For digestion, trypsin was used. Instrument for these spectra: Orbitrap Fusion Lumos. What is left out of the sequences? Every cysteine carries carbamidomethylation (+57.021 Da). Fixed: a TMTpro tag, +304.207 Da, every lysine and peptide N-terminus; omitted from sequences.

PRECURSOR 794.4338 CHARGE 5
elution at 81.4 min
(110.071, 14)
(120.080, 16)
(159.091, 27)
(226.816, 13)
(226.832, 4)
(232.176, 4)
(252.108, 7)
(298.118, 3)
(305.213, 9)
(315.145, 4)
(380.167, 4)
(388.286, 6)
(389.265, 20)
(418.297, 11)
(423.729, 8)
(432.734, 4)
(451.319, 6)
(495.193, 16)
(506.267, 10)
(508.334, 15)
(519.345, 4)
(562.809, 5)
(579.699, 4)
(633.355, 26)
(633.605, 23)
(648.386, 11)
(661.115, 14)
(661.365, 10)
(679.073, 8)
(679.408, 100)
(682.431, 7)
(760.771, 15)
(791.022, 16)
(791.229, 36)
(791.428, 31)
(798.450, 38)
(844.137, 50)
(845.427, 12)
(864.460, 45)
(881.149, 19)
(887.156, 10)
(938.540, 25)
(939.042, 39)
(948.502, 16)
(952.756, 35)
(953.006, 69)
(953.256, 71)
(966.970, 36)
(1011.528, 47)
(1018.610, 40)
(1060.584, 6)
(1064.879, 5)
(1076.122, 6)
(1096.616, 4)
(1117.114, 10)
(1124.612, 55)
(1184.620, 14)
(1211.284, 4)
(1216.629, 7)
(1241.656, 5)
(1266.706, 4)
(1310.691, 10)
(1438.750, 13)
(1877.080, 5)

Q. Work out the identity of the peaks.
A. 679.408 (y13+++), 1124.612 (b7), 844.137 (y17+++), 1011.528 (b6), 864.460 (b5), 1018.610 (y13++), 798.450 (y16+++), 791.229 (prec-NH3^5 isotope), 966.970 (b13++), 791.428 (prec-NH3^5 2nd isotope), 159.091 (immonium W), 389.265 (y4++), 495.193 (int HNQD), 120.080 (immonium F), 791.022 (prec-NH3^5), 508.334 (y8+++), 110.071 (immonium H), 1438.750 (b9), 845.427 (b11++), 418.297 (b1), 648.386 (b3), 1310.691 (b8), 305.213 (intact tag), 252.108 (int HN), 1076.122 (y14++), 451.319 (y1), 315.145 (int WQ), 579.699 (y10+++), 1096.616 (a7), 519.345 (b2), 380.167 (int QHN)

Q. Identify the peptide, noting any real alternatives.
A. ITESEFLWQHNQDPMAVDKLAEGIRK
Match confidence: confident

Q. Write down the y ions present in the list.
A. y1, y4, y8, y10, y13, y14, y16 and y17.

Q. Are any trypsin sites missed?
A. 2, located after K19 and R25.

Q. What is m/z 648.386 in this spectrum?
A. m/z 648.386 corresponds to b3, i.e. the first 3 residues (ITE), charge 1+.